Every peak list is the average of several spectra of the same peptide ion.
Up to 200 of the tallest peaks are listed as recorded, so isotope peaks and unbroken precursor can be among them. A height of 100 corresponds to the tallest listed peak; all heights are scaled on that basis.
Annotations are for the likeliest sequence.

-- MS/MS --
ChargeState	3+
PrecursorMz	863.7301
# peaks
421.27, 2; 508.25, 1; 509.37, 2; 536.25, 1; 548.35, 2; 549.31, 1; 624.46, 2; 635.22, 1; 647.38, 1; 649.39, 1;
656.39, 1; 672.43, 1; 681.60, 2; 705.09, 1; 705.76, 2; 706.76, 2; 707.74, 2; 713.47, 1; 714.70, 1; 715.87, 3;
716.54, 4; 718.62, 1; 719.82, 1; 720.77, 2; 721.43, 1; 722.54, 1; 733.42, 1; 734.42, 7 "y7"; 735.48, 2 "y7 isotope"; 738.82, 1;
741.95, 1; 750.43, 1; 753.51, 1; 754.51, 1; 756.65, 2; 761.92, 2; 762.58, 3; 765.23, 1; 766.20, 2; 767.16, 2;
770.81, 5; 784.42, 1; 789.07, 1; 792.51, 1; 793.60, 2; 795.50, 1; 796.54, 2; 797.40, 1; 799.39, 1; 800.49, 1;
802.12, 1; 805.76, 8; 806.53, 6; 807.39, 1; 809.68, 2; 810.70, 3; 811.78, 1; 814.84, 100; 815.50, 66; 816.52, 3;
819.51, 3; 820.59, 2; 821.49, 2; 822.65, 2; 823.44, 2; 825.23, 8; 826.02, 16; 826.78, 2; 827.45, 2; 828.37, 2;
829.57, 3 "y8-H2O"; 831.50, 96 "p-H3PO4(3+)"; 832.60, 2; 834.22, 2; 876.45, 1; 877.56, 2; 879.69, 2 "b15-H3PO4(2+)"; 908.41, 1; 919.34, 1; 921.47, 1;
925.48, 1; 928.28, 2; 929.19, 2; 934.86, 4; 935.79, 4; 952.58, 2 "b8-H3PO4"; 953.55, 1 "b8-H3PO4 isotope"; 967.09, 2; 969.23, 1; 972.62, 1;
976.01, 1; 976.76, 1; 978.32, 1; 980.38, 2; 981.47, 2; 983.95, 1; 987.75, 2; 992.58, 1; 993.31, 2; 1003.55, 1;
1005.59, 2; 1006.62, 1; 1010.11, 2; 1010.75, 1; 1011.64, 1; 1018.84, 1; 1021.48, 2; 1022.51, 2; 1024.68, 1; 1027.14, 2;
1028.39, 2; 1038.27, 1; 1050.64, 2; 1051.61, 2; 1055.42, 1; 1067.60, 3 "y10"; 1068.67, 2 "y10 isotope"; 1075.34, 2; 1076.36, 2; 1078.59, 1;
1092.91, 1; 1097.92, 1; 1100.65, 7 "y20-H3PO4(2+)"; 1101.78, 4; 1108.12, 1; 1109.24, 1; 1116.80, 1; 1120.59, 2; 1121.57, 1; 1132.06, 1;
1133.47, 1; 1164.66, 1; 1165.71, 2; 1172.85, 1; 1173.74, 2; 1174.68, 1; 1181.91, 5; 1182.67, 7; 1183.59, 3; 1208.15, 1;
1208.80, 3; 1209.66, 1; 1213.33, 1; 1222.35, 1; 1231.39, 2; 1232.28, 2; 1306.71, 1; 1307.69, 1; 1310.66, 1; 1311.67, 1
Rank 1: KYFS[+79.9663]DSEITKENGYLGESNSIK
Est. probability: 90%
Alternatives: KYFSDS[+79.9663]EITKENGYLGESNSIK [10%]
Modified residues: phosphorylation on S4; Explained intensity: 23%; Species: Plasmodium falciparum; Residues the ladder does not order: K1-N12, G13-L15, G16-K22

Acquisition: Derived from Plasmodium falciparum. Frag. method: CID. Expect fragment mass errors of up to 0.5 m/z.